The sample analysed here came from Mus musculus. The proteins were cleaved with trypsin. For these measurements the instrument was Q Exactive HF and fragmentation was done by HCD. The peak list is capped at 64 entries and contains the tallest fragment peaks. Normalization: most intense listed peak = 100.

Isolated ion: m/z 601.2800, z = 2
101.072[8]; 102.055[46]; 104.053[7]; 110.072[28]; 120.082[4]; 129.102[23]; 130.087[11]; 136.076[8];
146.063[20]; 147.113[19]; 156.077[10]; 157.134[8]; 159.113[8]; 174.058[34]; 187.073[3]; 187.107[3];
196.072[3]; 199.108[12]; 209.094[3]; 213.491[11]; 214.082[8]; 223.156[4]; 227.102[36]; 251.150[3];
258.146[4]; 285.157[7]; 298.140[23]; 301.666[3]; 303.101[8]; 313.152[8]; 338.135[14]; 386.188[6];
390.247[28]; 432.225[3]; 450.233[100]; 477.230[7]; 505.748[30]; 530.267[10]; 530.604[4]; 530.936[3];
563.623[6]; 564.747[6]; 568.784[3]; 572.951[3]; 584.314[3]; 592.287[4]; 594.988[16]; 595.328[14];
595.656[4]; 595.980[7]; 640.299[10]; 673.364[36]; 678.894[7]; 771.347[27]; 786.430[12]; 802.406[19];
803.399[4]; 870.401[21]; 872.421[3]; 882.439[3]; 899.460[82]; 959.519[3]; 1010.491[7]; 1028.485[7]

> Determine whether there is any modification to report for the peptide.
Yes. Modification entry: acetylation on the N-terminus.

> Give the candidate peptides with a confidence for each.
- (+42.01)-MEPEAPDSRK 0.99

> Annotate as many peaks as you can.
immonium E	102.055
immonium M	104.053
y1-H2O	129.102
y1-NH3	130.087
a1	146.063
y1	147.113
b1	174.058
int EP-CO	199.108
int EP-H2O	209.094
int EP	227.102
int PEA	298.140
y5++	301.666
b2	303.101
y3	390.247
y8++	450.233
y9-H2O++	505.748
y5-H2O	584.314
y6	673.364
y7	802.406
y8-NH3	882.439
y8	899.460
y9-H2O	1010.491

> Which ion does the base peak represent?
m/z 450.233 is identified as y8++, representing the last 8 residues (PEAPDSRK), charge 2+.

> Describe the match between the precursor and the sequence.
The error is +0.8 ppm relative to the theoretical m/z of 601.2795.